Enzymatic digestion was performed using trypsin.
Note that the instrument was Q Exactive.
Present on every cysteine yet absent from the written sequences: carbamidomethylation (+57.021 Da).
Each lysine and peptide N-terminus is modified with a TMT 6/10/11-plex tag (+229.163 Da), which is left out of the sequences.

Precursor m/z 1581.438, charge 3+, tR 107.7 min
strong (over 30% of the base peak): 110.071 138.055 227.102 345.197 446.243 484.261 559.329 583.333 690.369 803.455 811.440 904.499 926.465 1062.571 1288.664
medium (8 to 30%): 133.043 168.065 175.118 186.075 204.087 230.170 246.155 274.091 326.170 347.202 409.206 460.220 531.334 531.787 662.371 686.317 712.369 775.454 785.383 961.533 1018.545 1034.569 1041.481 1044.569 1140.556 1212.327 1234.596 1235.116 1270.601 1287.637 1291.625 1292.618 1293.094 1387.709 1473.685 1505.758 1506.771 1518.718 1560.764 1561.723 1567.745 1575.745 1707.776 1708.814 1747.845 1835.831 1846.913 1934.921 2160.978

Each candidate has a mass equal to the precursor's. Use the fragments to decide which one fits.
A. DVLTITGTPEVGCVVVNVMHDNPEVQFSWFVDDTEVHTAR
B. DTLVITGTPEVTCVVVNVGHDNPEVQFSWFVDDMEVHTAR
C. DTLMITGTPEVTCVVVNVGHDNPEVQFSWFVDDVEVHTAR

DTLMITGTPEVTCVVVNVGHDNPEVQFSWFVDDVEVHTAR, listed as C.

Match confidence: confident
Ions assigned: [(110.071, "immonium H"), (133.043, "immonium C(cam)"), (175.118, "y1"), (227.102, "int PE"), (230.170, "whole tag"), (246.155, "y2"), (326.170, "int PEV"), (345.197, "b1"), (347.202, "y3"), (446.243, "b2"), (460.220, "int VTCV"), (484.261, "y4"), (531.334, "a3"), (559.329, "b3"), (583.333, "y5"), (662.371, "a4"), (686.317, "int PEVTCV"), (690.369, "b4"), (712.369, "y6"), (775.454, "a5"), (803.455, "b5"), (811.440, "y7"), (904.499, "b6"), (926.465, "y8"), (961.533, "b7"), (1034.569, "a8"), (1041.481, "y9"), (1044.569, "b8-H2O"), (1062.571, "b8"), (1140.556, "y10"), (1270.601, "y11-NH3"), (1287.637, "y11"), (1288.664, "b10"), (1291.625, "b22^2"), (1292.618, "y22^2"), (1387.709, "b11"), (1473.685, "y12"), (1560.764, "y13"), (1575.745, "precursor-NH3^3"), (1846.913, "b15"), (1934.921, "y16")]